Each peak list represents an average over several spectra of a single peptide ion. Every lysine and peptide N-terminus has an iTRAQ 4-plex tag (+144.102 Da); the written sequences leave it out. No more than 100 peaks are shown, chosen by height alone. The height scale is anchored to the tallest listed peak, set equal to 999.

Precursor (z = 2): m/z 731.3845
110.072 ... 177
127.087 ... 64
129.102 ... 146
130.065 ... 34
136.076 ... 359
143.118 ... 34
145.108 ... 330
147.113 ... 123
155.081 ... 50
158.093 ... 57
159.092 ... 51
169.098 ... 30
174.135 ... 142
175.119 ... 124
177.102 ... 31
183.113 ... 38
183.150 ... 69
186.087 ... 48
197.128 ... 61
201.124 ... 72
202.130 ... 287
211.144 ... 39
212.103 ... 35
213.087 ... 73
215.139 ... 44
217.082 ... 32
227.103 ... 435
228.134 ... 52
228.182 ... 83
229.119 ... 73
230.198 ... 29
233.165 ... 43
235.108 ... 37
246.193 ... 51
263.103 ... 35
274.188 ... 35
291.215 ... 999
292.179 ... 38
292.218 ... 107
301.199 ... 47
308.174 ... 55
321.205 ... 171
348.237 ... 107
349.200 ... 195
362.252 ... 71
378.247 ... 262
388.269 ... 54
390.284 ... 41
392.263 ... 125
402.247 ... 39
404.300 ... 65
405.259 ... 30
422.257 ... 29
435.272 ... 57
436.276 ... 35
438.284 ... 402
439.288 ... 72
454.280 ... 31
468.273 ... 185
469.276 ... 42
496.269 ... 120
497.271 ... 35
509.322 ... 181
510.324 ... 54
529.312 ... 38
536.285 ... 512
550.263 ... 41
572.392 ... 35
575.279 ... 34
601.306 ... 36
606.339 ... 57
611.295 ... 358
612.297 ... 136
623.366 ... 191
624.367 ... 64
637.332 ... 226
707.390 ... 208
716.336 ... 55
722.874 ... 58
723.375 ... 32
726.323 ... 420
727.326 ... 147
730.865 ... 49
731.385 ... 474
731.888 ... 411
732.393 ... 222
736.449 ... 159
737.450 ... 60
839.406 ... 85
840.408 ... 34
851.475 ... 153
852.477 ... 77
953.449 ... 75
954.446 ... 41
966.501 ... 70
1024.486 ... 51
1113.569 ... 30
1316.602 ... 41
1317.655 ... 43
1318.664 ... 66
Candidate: GFFDDINAFK (confidence 99%)
PTMs: only the fixed ones | Chemical formula: C64[13C]6H100N14[15N]2O18 | Calculated mass: 1460.7544 Da | Bond coverage: 9 of 9 | Order not shown by the fragments: none
Explained peaks:
  291.215 y1
  731.385 precursor++
  726.323 b5
  731.888 precursor++ isotope
  438.284 y2
  611.295 b4
  145.108 whole tag
  202.130 b1
  732.393 precursor++ 2nd isotope
  349.200 b2
  623.366 y4
  468.273 a3
  509.322 y3
  321.205 a2
  736.449 y5
  851.475 y6
  727.326 b5 isotope
  174.135 a1
  612.297 b4 isotope
  496.269 b3
  292.218 y1 isotope
  839.406 b6
  852.477 y6 isotope
  953.449 b7
  229.119 internal DI
  201.124 internal DI-CO
  439.288 y2 isotope
  966.501 y7
  624.367 y4 isotope
  737.450 y5 isotope
  722.874 precursor-NH3++
  606.339 y4-NH3
  158.093 internal NA-CO
  510.324 y3 isotope
  228.134 internal IN
  1024.486 b8
  186.087 internal NA
  469.276 a3 isotope
  954.446 b7 isotope
  235.108 internal FD-CO
  274.188 y1-NH3
  497.271 b3 isotope
  263.103 internal FD
  840.408 b6 isotope
  723.375 precursor-NH3++ isotope
  1113.569 y8

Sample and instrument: The specimen is from Plasmodium falciparum. Fragmentation was done with HCD.